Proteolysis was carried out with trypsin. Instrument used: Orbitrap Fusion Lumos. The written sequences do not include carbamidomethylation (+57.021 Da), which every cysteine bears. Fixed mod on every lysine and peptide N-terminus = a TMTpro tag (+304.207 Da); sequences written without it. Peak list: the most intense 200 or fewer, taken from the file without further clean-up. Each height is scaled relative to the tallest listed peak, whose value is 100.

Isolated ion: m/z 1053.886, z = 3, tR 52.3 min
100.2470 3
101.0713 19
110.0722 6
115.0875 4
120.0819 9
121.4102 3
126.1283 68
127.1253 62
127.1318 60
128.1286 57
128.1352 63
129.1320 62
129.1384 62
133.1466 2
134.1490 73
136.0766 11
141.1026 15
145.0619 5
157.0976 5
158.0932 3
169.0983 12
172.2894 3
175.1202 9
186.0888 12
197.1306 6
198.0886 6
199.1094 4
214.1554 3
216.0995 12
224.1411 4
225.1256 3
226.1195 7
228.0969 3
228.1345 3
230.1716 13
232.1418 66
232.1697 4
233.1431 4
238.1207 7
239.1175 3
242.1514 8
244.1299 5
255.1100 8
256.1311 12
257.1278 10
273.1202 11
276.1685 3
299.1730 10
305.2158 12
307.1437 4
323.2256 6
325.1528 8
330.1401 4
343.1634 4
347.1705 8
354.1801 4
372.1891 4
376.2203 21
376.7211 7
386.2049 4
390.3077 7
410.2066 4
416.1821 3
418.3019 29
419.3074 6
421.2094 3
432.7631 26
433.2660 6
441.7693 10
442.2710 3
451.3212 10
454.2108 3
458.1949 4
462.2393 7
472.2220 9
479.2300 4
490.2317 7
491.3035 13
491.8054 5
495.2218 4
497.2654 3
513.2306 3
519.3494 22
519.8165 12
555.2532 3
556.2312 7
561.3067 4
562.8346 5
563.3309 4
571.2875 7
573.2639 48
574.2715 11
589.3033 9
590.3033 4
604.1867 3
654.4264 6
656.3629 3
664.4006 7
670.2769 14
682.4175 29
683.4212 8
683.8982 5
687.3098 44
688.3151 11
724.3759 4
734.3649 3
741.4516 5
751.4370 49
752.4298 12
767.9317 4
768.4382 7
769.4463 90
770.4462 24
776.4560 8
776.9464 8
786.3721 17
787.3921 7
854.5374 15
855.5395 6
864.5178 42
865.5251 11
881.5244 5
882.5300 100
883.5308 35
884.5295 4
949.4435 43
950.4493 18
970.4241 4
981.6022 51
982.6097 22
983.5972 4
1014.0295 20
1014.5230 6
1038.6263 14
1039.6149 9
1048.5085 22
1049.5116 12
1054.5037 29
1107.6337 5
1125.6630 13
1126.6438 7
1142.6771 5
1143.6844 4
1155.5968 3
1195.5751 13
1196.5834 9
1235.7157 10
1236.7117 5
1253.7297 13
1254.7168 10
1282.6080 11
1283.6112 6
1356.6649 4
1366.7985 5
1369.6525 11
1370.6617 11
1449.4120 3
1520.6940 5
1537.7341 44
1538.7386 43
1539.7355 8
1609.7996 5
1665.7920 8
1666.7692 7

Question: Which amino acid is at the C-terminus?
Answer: Residue: arginine (R).

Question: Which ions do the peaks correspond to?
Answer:
y_1 +R: 175.1202
y_2 +G: 232.1418
y_3 +D: 347.1705
y_5 +PE: 573.2639
y_6 +N: 687.3098
y_7 +V: 786.3721
y_8 +Y: 949.4435
y_9 +V: 1048.5085
y_10 +F: 1195.5751
y_11 +S: 1282.6080
y_12 +S: 1369.6525
y_14 +PA: 1537.7341
y_16 +GA: 1665.7920
b_1 +L: 418.3019
b_2 +T: 519.3494
b_3 +Y: 682.4175
b_4 +S: 769.4463
b_5 +I: 882.5300
b_6 +V: 981.6022
b_7 +G: 1038.6263
b_8 +S: 1125.6630
b_9 +Q: 1253.7297
b_10 +I: 1366.7985
y_1-NH3: 158.0932
y_3-NH3: 330.1401
y_4-H2O: 458.1949
y_5-H2O: 555.2532
y_5-NH3: 556.2312
y_6-NH3: 670.2769
y_14-NH3: 1520.6940
b_3-H2O: 664.4006
b_4-H2O: 751.4370
b_5-H2O: 864.5178
b_8-H2O: 1107.6337
b_9-H2O: 1235.7157
a_1: 390.3077
a_3: 654.4264
a_4: 741.4516
a_5: 854.5374
internal-AP-CO: 141.1026
internal-GS: 145.0619
internal-VG: 157.0976
internal-AP: 169.0983
internal-QG: 186.0888
internal-SQ-H2O: 198.0886
internal-QI-CO: 214.1554
internal-SQ: 216.0995
internal-GAP: 226.1195
internal-PAS-H2O: 238.1207
internal-QI: 242.1514
internal-VGS: 244.1299
internal-GSQ-H2O: 255.1100
internal-PAS: 256.1311
internal-QGA: 257.1278
internal-GSQ: 273.1202
internal-IQG: 299.1730
internal-PASS: 343.1634
internal-QGAP: 354.1801
internal-VGSQ: 372.1891
internal-GSQI: 386.2049
internal-FVY: 410.2066
internal-SSFV: 421.2094
internal-PASSF: 490.2317
internal-PASSFV: 589.3033
Imm-Q: 101.0713
Imm-F: 120.0819
Imm-Y: 136.0766
intact tag: 305.2158
tag reporter: 126.1283
tag reporter: 127.1253
tag reporter: 127.1318
tag reporter: 128.1286
tag reporter: 128.1352
tag reporter: 129.1320
tag reporter: 129.1384
tag reporter: 133.1466
tag reporter: 134.1490
y_2 13C: 233.1431
b_1 13C: 419.3074
y_5 13C: 574.2715
internal-PASSFV 13C: 590.3033
b_3 13C: 683.4212
y_6 13C: 688.3151
b_4 13C: 770.4462
a_5 13C: 855.5395
b_5-H2O 13C: 865.5251
b_5 13C: 883.5308
b_5 13C2: 884.5295
y_8 13C: 950.4493
b_6 13C: 982.6097
y_9 13C: 1049.5116
y_10 13C: 1196.5834
b_9-H2O 13C: 1236.7117
y_11 13C: 1283.6112
y_12 13C: 1370.6617
y_14 13C: 1538.7386
y_14 13C2: 1539.7355

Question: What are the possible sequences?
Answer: LTYSIVGSQIQGAPASSFVYVNPEDGR - 0.99

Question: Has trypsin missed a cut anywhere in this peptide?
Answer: No, none.

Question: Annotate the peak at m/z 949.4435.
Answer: m/z 949.4435, ion y_8, the last 8 residues (YVNPEDGR), charge 1+.

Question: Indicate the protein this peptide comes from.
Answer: Protocadherin gamma-C5 (Pcdhgc5, Q91XW9), residues 489 to 515.

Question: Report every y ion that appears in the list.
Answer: y1, y2, y3, y5, y6, y7, y8, y9, y10, y11, y12, y14 and y16.